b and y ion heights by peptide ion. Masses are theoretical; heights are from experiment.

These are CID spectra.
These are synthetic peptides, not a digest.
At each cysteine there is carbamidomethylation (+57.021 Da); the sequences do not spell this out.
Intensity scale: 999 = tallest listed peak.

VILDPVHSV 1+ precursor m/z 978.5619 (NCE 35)
342.177, 290 (y3)
441.271, 70 (b4)
538.324, 989 (b5)
637.392, 230 (b6)
653.325, 230 (y6)
766.409, 230 (y7)
774.451, 999 (b7)
861.483, 919 (b8)
879.493, 90 (y8)

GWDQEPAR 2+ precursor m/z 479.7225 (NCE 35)
175.119, 40 (y1)
244.108, 569 (b2)
246.156, 10 (y2)
343.209, 549 (y3)
358.172, 60 (y6++)
359.135, 230 (b3)
451.212, 30 (y7++)
472.251, 310 (y4)
487.194, 10 (b4)
600.310, 330 (y5)
616.236, 250 (b5)
715.337, 999 (y6)
784.326, 50 (b7)

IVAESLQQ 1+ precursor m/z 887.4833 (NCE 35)
275.135, 70 (y2)
388.219, 50 (y3)
413.239, 60 (b4)
475.251, 120 (y4)
500.271, 170 (b5)
604.294, 130 (y5)
613.356, 609 (b6)
675.331, 290 (y6)
741.414, 999 (b7)

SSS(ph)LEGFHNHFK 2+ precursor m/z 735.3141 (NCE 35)
294.181, 100 (y2)
342.070, 10 (b3)
431.240, 50 (y3)
443.720, 60 (y7++)
508.241, 50 (y8++)
520.198, 30 (b9++)
545.283, 120 (y4)
564.783, 999 (y9++)
584.196, 70 (b5)
588.727, 60 (b10++)
641.218, 290 (b6)
648.282, 320 (y10++)
662.261, 310 (b11++)
682.342, 210 (y5)
691.798, 60 (y11++)
829.410, 50 (y6)
886.432, 380 (y7)
925.345, 80 (b8)
1015.474, 130 (y8)
1039.388, 30 (b9)
1128.558, 140 (y9)
1176.447, 60 (b10)
1295.557, 10 (y10)
1323.515, 40 (b11)

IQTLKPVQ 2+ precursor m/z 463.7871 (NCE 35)
147.076, 59 (y1)
242.150, 450 (b2)
343.198, 176 (y3)
390.753, 39 (b7++)
407.245, 118 (y7++)
456.282, 39 (b4)
471.293, 59 (y4)
584.377, 176 (y5)
685.424, 999 (y6)
780.498, 157 (b7)

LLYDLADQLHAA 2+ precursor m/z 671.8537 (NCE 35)
227.175, 110 (b2)
298.151, 230 (y3)
390.239, 60 (b3)
411.235, 180 (y4)
477.238, 20 (y9++)
505.266, 180 (b4)
539.294, 150 (y5)
558.770, 500 (y10++)
591.811, 240 (b10++)
615.312, 70 (y11++)
618.350, 539 (b5)
627.330, 769 (b11++)
654.321, 999 (y6)
689.387, 210 (b6)
725.358, 779 (y7)
804.414, 150 (b7)
838.442, 270 (y8)
932.472, 90 (b8)
953.469, 290 (y9)
1045.556, 220 (b9)
1116.532, 509 (y10)
1182.615, 50 (b10)
1229.616, 20 (y11)

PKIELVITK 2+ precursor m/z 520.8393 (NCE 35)
226.155, 290 (b2)
230.660, 20 (y4++)
248.160, 80 (y2)
339.239, 140 (b3)
361.245, 90 (y3)
460.313, 70 (y4)
468.282, 60 (b4)
472.313, 310 (y8++)
573.397, 120 (y5)
581.366, 50 (b5)
680.434, 120 (b6)
702.440, 320 (y6)
793.518, 130 (b7)
815.524, 999 (y7)
894.566, 80 (b8)
943.619, 60 (y8)

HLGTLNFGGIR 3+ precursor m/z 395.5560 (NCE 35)
175.119, 80 (y1)
201.627, 20 (y4++)
205.113, 10 (b4++)
251.150, 50 (b2)
261.655, 170 (b5++)
275.161, 440 (y5++)
288.203, 120 (y2)
318.677, 320 (b6++)
332.182, 370 (y6++)
345.224, 579 (y3)
388.724, 30 (y7++)
402.246, 999 (y4)
409.219, 130 (b4)
420.722, 200 (b8++)
449.233, 30 (b9++)
505.775, 20 (b10++)
522.303, 320 (b5)
549.314, 450 (y5)
636.346, 759 (b6)
663.357, 40 (y6)

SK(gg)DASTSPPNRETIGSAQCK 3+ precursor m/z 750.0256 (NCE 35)
307.143, 10 (y2)
330.177, 50 (b2)
445.204, 40 (b3)
506.239, 20 (y4)
516.241, 20 (b4)
575.288, 10 (y10++)
593.271, 10 (y5)
603.273, 30 (b5)
628.305, 10 (b11++)
650.293, 70 (y6)
680.836, 40 (y12++)
692.826, 30 (b12++)
704.321, 40 (b6)
729.362, 480 (y13++)
763.377, 20 (y7)
772.878, 160 (y14++)
791.353, 90 (b7)
799.892, 30 (b14++)
823.402, 100 (y15++)
828.403, 20 (b15++)
864.424, 20 (y8)
866.918, 160 (y16++)
902.436, 160 (y17++)
959.950, 999 (y18++)
971.467, 10 (b18++)
993.467, 20 (y9)
1051.482, 10 (b19++)

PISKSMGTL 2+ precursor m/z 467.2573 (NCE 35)
211.144, 200 (b2)
233.150, 20 (y2)
290.171, 10 (y3)
298.176, 30 (b3)
401.710, 150 (b8++)
421.212, 20 (y4)
426.271, 30 (b4)
508.244, 20 (y5)
636.339, 40 (y6)
644.344, 40 (b6)
701.365, 30 (b7)
723.371, 999 (y7)
802.413, 120 (b8)
836.455, 100 (y8)

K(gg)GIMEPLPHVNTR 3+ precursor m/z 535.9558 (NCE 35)
300.167, 60 (b2)
313.672, 120 (y5++)
337.171, 10 (b5++)
362.198, 999 (y6++)
385.697, 150 (b6++)
390.210, 60 (y3)
413.251, 170 (b3)
442.239, 30 (b7++)
467.267, 649 (y8++)
489.278, 190 (y4)
490.765, 50 (b8++)
544.291, 40 (b4)
559.295, 40 (b9++)
597.308, 230 (y10++)
608.829, 10 (b10++)
626.337, 80 (y5)
653.850, 170 (y11++)
665.850, 10 (b11++)
673.334, 380 (b5)
682.361, 110 (y12++)
723.390, 509 (y6)
770.387, 30 (b6)
836.474, 10 (y7)
883.471, 230 (b7)
933.526, 40 (y8)

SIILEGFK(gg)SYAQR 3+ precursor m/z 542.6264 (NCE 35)
201.123, 110 (b2)
269.143, 20 (y4++)
303.178, 20 (y2)
312.659, 10 (y5++)
314.207, 80 (b3)
374.215, 70 (y3)
427.292, 40 (b4)
433.728, 70 (y6++)
501.785, 50 (b8++)
507.262, 30 (y7++)
535.773, 70 (y8++)
537.278, 30 (y4)
556.334, 60 (b5)
600.294, 130 (y9++)
613.356, 20 (b6)
624.310, 100 (y5)
626.832, 20 (b10++)
656.836, 400 (y10++)
713.378, 999 (y11++)
726.380, 10 (b12++)
760.424, 20 (b7)

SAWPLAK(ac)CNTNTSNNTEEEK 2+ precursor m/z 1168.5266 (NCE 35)
405.198, 20 (y3)
534.241, 20 (y4)
555.293, 10 (b5)
626.330, 40 (b6)
635.288, 20 (y5)
749.331, 30 (y6)
796.435, 50 (b7)
855.865, 10 (y14++)
863.374, 50 (y7)
891.384, 30 (y15++)
950.406, 90 (y8)
956.466, 40 (b8)
996.452, 999 (y17++)
1051.454, 90 (y9)
1070.509, 20 (b9)
1089.492, 370 (y18++)
1125.011, 30 (y19++)
1266.544, 50 (y11)
1285.599, 30 (b11)
1380.587, 70 (y12)
1386.647, 30 (b12)
1473.679, 20 (b13)
1540.618, 190 (y13)
1587.722, 20 (b14)
1701.765, 10 (b15)
1710.724, 120 (y14)
1781.761, 70 (y15)
1931.855, 10 (b17)
1991.897, 20 (y17)

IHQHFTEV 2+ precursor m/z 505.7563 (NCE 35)
247.129, 30 (y2)
251.150, 130 (b2)
332.172, 20 (b5++)
348.177, 50 (y3)
379.209, 30 (b3)
382.696, 90 (b6++)
447.217, 999 (b7++)
449.214, 160 (y7++)
495.245, 30 (y4)
516.268, 50 (b4)
632.304, 20 (y5)
663.336, 100 (b5)
760.362, 70 (y6)
764.384, 100 (b6)
893.426, 30 (b7)